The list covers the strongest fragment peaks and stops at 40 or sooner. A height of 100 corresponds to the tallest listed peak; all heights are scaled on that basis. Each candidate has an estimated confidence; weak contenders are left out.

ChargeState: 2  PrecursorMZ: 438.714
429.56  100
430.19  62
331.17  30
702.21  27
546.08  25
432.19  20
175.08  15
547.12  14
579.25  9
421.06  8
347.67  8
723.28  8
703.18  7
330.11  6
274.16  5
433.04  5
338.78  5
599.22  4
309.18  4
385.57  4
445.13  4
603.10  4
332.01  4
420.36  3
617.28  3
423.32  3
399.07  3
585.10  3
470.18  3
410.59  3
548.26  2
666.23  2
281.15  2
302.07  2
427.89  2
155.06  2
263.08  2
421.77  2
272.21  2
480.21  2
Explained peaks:
m/z 155.06: a2
m/z 175.08: y1
m/z 274.16: y2
m/z 302.07: a3
m/z 330.11: b3
m/z 347.67: y6 2+
m/z 429.56: precursor-H2O 2+
m/z 432.19: y4
m/z 433.04: y4 iso1
m/z 445.13: b4
m/z 585.10: b6-H2O
m/z 603.10: b6
m/z 702.21: b7
m/z 703.18: b7 iso1
ID: (pyro)-QAFDSAVR (0.99)
Formula: C38H57N11O13
Calculated mass: 875.4137 Da
Order taken from the database: Q1-A2, S5-A6

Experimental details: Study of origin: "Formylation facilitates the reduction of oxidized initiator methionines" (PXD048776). The sample was taken from Escherichia coli. The study asks how formylation or acetylation of initiator methionines affects their oxidation and their enzymatic reduction by methionine sulfoxide reductases. These two runs appear to be in vitro assays of a formylated MobB N-terminal substrate reduced by MsrA or by MsrB. Conditions of this sample: method: C18 nanoLC, Orbitrap Fusion Lumos, positive mode, DDA CID. Proteolysis was carried out with trypsin. Acquired with CID fragmentation. Fragments were measured at unit resolution, so match them within 0.5 m/z.